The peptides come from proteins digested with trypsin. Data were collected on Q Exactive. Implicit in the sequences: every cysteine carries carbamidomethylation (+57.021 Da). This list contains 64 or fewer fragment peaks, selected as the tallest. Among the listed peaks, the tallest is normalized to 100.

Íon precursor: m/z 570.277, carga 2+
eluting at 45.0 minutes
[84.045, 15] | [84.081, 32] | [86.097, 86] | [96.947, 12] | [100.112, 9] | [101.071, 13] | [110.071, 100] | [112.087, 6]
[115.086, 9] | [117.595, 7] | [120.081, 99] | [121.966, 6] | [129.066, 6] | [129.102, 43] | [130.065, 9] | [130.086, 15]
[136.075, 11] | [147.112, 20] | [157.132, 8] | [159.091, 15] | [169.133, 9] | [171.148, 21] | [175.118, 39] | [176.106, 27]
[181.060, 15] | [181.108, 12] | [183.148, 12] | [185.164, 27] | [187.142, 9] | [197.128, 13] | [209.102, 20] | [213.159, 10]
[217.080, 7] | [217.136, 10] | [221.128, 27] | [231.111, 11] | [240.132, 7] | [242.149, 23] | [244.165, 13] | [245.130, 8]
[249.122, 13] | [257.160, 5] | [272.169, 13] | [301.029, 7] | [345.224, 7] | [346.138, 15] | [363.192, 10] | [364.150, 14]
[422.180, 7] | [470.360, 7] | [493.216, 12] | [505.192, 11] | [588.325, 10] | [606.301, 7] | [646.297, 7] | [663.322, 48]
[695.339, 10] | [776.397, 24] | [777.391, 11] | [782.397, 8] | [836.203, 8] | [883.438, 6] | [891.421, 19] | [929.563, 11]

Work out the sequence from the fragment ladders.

The precursor is at m/z 570.277, its charge is 2+, and its neutral mass is 1138.539 Da.

y ladder, starting at 19.018 for water plus a proton, read from the C-terminus:
y1 175.118: +156.100 = R
y3 422.180: +247.062 = a gap that could be C(+57.02) + S
y4 493.216: +71.036 = A
y5 606.301: +113.085 = L/I
y6 663.322: +57.021 = G
y7 776.397: +113.075 = L/I
y8 891.421: +115.024 = D
Difference between MH+ and the last y ion: 248.13 = a gap that could be F + T

b series, reading in from the N-terminus, initial value a proton (1.007):
b2 249.122: +248.115 = a gap that could be F + T
b3 364.150: +115.028 = D

Together the steps give (248.115 Da)DLGLA(247.062 Da)R, with each open stretch written as its mass. Read L as L or I.

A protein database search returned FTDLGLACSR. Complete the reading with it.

FT weighs 248.116, for the gap of 248.115.
C[+57.0215]S weighs 247.063, for the gap of 247.062.
Total: 1138.544 Da calculated, 1138.539 Da from the precursor.

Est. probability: 99%
Annotation: 120.081 is imm. F; 86.097 is imm. L/I; 663.322 is y6; 175.118 is y1; 221.128 is a2; 776.397 is y7; 242.149 is int(GLA); 891.421 is y8; 346.138 is b3-H2O; 364.150 is b3; 249.122 is b2; 493.216 is y4; 231.111 is b2-H2O; 646.297 is y6-NH3; 422.180 is y3; 606.301 is y5; 112.087 is imm. R-NH3